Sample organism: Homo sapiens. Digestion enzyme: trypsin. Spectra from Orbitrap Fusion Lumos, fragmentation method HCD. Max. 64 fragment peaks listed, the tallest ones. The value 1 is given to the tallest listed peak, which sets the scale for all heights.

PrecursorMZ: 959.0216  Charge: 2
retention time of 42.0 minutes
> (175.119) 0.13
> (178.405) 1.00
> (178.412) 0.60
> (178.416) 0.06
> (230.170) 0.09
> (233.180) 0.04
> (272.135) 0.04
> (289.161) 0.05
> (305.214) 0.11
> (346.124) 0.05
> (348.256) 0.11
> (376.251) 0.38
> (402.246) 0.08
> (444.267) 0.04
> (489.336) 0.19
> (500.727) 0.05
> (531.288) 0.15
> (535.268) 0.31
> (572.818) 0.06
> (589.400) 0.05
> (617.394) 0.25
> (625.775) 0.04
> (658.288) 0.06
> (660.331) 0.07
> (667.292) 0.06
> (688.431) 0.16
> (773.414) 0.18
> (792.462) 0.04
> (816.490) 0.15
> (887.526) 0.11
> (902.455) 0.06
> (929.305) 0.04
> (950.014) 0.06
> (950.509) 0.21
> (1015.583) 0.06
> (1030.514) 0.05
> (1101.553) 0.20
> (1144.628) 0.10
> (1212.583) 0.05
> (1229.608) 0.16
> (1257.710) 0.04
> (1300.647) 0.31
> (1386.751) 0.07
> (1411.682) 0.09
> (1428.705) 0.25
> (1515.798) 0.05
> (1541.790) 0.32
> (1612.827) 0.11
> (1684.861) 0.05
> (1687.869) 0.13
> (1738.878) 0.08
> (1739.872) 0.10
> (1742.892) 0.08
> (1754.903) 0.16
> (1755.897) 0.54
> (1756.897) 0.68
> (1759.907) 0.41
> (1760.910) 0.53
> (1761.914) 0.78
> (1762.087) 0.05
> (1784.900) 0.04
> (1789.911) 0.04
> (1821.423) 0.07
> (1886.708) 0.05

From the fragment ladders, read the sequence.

The precursor sits at m/z 959.0216 with charge 2+, so the neutral mass is 1916.029 Da.

y series, read from the C-terminus, starting from water plus a proton (19.018):
y1 175.119: +156.101 = R
y2 289.161: +114.042 = N
y3 402.246: +113.085 = L/I
y4 531.288: +129.042 = E
y5 660.331: +129.043 = E
y6 773.414: +113.083 = L/I
y7 902.455: +129.041 = E
y8 1030.514: +128.059 = Q
y9 1101.553: +71.039 = A
y10 1229.608: +128.055 = Q
y11 1300.647: +71.039 = A
y12 1428.705: +128.058 = Q
y13 1541.790: +113.085 = L/I
Gap between the last y ion and the whole peptide (MH+): 375.25 = A with the terminal +304.21

b ladder, starting at 1.007 for a proton, read from the N-terminus:
b1 376.251: +375.244 = A with the terminal +304.21
b2 489.336: +113.085 = L/I
b3 617.394: +128.058 = Q
b4 688.431: +71.037 = A
b5 816.490: +128.059 = Q
b6 887.526: +71.036 = A
b7 1015.583: +128.057 = Q
b8 1144.628: +129.045 = E
b9 1257.710: +113.082 = L/I
b10 1386.751: +129.041 = E
b11 1515.798: +129.047 = E
Remainder from the last b ion to MH+ minus water: 383.23 = a gap (residues unknown)

The matched sequence, [TMTpro]-ALQAQAQELEELNR, has a theoretical mass of 1916.029 Da. Caveat: nothing in these steps tells L from I.

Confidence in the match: 99%
Ion assignments: 175.119: y1, 272.135: y2-NH3, 289.161: y2, 305.214: intact tag, 348.256: a1, 376.251: b1, 402.246: y3, 489.336: b2, 531.288: y4, 589.400: a3, 617.394: b3, 660.331: y5, 688.431: b4, 773.414: y6, 816.490: b5, 887.526: b6, 902.455: y7, 950.014: precursor-H2O++, 950.509: precursor-NH3++, 1015.583: b7, 1030.514: y8, 1101.553: y9, 1144.628: b8, 1212.583: y10-NH3, 1229.608: y10, 1257.710: b9, 1300.647: y11, 1386.751: b10, 1411.682: y12-NH3, 1428.705: y12, 1515.798: b11, 1541.790: y13